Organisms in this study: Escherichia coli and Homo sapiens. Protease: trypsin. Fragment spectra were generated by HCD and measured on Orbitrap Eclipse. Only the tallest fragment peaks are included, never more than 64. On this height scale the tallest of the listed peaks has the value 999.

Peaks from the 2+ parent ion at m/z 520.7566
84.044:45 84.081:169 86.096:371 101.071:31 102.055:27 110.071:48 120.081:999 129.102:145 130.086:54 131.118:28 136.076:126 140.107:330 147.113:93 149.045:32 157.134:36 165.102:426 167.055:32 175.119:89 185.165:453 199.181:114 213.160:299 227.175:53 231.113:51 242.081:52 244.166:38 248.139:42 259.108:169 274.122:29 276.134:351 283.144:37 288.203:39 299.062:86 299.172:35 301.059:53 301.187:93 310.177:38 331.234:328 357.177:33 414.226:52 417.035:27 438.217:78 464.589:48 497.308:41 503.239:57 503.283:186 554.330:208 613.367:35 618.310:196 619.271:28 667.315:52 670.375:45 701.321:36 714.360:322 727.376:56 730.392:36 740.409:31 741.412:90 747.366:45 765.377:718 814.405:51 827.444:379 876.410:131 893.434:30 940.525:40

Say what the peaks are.
147.113 is y1 | 331.234 is y2 | 503.283 is y4 | 618.310 is y5 | 765.377 is y6 | 893.434 is y7 | 276.134 is b2 | 129.102 is y1-H2O | 130.086 is y1-NH3 | 747.366 is y6-H2O | 876.410 is y7-NH3 | 438.217 is y7-H2O²⁺ | 259.108 is b2-NH3 | 248.139 is a2 | 357.177 is internal-GDK[+56.0262] | 84.044 is imm. Q-NH3 | 84.081 is imm. K-NH3 | 101.071 is imm. Q | 120.081 is imm. F

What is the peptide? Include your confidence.
FQFDGDK[+56.0262]K, probability 90%

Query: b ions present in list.
b2.

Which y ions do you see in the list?
y1, y2, y4, y5, y6 and y7.